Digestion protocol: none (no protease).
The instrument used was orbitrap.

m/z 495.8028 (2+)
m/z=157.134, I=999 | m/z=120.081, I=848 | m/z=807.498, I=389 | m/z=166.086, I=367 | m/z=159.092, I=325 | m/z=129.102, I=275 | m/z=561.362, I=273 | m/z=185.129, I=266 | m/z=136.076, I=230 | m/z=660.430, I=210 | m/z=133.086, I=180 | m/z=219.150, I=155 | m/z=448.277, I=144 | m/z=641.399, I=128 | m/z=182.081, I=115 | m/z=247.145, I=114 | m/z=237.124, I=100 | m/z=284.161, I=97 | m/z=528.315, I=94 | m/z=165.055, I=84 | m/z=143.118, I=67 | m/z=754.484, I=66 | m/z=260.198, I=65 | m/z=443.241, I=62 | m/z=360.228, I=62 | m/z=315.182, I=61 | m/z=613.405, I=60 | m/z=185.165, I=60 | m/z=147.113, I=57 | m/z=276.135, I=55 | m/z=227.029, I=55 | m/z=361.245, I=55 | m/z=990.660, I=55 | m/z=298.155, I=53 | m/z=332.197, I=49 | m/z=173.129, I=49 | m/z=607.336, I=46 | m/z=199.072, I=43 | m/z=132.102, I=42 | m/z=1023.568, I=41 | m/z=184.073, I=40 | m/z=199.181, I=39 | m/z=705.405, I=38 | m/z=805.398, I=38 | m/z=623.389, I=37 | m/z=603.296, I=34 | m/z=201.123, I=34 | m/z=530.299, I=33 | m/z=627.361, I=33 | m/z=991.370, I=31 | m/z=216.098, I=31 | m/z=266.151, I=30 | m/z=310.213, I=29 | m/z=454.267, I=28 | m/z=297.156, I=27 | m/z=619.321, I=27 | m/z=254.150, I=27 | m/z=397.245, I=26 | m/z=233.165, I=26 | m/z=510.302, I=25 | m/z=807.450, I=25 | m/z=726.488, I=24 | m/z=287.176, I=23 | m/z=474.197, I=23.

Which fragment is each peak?
166.09 y1 +F; 237.12 y2 +A; 528.32 b5; 641.40 b6 +I; 754.48 b7 +L; 332.20 y3-H2O; 310.21 b3-NH3; 510.30 b5-H2O; 623.39 b6-H2O; 613.41 a6; 726.49 a7; 120.08 imm F

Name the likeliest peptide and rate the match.
KVVNSILAF
Match confidence: 0.98
Not ruled out: none

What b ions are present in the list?
b5, b6 and b7.

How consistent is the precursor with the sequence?
The mass error is +0.1 ppm, as the calculated m/z is 495.8028.